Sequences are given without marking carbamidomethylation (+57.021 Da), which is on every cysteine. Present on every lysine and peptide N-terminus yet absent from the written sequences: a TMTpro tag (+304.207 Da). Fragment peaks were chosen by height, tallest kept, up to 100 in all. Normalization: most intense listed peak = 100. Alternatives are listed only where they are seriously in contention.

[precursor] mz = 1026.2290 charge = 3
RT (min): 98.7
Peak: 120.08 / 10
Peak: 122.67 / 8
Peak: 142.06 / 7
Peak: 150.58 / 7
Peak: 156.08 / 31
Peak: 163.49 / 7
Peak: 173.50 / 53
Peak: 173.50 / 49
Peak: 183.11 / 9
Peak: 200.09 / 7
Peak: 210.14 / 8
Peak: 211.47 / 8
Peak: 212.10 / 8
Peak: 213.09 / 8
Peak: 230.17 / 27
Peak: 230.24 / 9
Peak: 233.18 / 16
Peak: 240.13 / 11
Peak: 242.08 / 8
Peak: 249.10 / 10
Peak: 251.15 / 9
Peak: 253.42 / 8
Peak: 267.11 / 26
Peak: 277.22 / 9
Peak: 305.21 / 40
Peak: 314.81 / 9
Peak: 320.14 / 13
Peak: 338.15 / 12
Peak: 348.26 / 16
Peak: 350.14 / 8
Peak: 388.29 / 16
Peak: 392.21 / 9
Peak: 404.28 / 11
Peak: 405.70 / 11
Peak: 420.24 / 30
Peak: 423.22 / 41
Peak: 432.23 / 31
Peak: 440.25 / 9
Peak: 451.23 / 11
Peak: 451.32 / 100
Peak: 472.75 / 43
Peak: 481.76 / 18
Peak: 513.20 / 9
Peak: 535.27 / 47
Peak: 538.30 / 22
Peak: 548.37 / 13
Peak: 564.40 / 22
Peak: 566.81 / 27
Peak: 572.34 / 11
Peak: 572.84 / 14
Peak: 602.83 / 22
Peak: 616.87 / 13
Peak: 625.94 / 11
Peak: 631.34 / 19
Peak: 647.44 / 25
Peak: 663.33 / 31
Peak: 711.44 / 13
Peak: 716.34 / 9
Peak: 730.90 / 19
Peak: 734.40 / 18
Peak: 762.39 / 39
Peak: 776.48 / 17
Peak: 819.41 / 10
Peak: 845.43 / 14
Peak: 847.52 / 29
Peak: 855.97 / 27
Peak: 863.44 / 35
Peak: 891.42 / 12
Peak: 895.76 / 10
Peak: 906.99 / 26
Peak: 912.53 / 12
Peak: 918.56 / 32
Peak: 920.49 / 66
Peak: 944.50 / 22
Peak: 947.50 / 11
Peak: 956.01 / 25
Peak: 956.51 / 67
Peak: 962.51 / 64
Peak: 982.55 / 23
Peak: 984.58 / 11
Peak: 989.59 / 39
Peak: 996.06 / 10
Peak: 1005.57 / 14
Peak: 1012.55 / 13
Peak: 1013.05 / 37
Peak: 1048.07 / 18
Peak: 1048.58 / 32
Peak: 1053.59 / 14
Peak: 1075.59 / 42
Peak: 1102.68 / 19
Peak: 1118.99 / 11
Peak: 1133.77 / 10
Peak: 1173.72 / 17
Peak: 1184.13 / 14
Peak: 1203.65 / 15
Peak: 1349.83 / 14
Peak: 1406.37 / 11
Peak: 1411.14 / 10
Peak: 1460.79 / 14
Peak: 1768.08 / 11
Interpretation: DDQVTVIGAGVTLHEALAAAEM[Oxidation]LK (0.99)
Molecular formula: C122[13C]14H228N30[15N]4O43S
Calculated monoisotopic mass: 3075.6771 Da
Mass error: -3.9 ppm
Share of listed intensity explained: 48%
Protein match: Transketolase (Tkt, P50137)
Location: 500-523
Fragment ions: y1 451.32, y2 564.40, y3 711.44, y6 982.55, y7 1053.59, b1 420.24, b2 535.27, b3 663.33, b4 762.39, b5 863.44, b6 962.51, b7 1075.59, b9 1203.65, b12 1460.79, b14(2+) 855.97, b15(2+) 920.49, b16(2+) 956.01, b17(2+) 1012.55, b18(2+) 1048.07, y3-CH4SO 647.44, y4-CH4SO 776.48, y5-CH4SO 847.52, y6-CH4SO 918.56, y7-CH4SO 989.59, y8-CH4SO 1102.68, y9-CH4SO 1173.72, b5-H2O 845.43, b6-H2O 944.50, b16-NH3(2+) 947.50, a4 734.40, internal-HEA-H2O 320.14, internal-HEA 338.15, internal-LHEA 451.23, whole tag 305.21, b18(2+) M+1 1048.58

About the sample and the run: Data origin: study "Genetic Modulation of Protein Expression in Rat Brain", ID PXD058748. Derived from Rattus norvegicus. Sample details: material: whole brain. Peptides were produced with trypsin as the protease. Peptides were fragmented with HCD and the spectra were recorded on Orbitrap Fusion.